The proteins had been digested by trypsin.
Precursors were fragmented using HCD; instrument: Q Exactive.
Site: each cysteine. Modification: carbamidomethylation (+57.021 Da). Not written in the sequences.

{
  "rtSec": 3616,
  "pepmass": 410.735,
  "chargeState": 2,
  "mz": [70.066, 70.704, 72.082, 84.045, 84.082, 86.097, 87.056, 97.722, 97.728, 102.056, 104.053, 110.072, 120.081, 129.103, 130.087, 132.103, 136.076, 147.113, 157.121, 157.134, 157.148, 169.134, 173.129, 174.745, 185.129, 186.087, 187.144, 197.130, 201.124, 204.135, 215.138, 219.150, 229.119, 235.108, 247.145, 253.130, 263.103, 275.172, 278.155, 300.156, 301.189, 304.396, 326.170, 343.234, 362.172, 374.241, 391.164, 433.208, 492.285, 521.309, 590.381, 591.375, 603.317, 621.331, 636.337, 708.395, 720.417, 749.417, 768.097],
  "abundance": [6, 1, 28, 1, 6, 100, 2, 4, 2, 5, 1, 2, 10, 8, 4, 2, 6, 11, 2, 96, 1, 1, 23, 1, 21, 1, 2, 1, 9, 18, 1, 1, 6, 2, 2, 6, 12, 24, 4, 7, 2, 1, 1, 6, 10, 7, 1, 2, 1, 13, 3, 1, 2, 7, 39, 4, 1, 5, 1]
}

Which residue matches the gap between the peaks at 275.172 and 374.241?
A gap of 99.069 fits valine (V), residue mass 99.068.

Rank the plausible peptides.
1. ALDFVAGK	99%

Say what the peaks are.
  72.08 imm V
  84.08 imm K-NH3
  86.10 imm L/I
  120.08 imm F
  129.10 y(1)-H2O
  130.09 y(1)-NH3
  147.11 y(1)
  157.13 a(2)
  185.13 b(2)
  201.12 LD-CO internal
  204.14 y(2)
  219.15 FV-CO internal
  229.12 LD internal
  235.11 DF-CO internal
  247.15 FV internal
  263.10 DF internal
  275.17 y(3)
  300.16 b(3)
  362.17 DFV internal
  374.24 y(4)
  433.21 DFVA internal
  521.31 y(5)
  636.34 y(6)
  749.42 y(7)